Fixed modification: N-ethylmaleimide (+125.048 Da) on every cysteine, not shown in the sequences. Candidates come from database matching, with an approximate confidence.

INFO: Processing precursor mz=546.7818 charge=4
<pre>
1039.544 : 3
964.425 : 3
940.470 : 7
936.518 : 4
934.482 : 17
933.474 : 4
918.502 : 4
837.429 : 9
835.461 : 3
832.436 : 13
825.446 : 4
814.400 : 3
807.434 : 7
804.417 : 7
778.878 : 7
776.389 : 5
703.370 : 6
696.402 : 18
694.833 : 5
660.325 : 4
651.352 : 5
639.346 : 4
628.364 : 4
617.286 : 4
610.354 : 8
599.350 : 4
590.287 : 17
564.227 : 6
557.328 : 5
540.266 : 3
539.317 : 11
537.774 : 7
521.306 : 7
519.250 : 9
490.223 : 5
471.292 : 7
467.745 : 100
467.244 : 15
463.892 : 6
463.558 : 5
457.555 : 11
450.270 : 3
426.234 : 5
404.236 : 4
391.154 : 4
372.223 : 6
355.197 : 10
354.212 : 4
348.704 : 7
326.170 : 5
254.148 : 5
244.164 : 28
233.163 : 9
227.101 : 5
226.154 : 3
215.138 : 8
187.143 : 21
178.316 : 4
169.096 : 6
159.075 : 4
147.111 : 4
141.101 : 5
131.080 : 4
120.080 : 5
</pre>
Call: TLASIAAPAPEVVDEPQVQPK + an aluminium ion in place of three protons (+23.958 Da) (site open)
Reliability: probable
Fragment matches: y1 at 147.11 | a2 at 187.14 | b2 at 215.14 | y2-H2O at 226.15 | y2 at 244.16 | int. PEV at 326.17 | y6++ at 348.70 | y3-H2O at 354.21 | b4-H2O at 355.20 | y3 at 372.22 | y4 at 471.29 | b6-H2O at 539.32 | b6 at 557.33 | y5 at 599.35 | b7-H2O at 610.35 | b7 at 628.36 | y12++ at 694.83 | y6 at 696.40 | y14++ at 778.88 | y7-H2O at 807.43 | y15++ at 814.40 | y7 at 825.45 | y8 at 964.43

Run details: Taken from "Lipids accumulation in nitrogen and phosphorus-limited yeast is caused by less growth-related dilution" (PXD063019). Organisms in this study: Yarrowia lipolytica and Rhodotorula toruloides. Experimental condition: strain: IFO0880; material: cells; method: label-free data-dependent acquisition, Orbitrap Fusion Lumos. Peptides were generated by digestion with trypsin. The fragmentation method was HCD.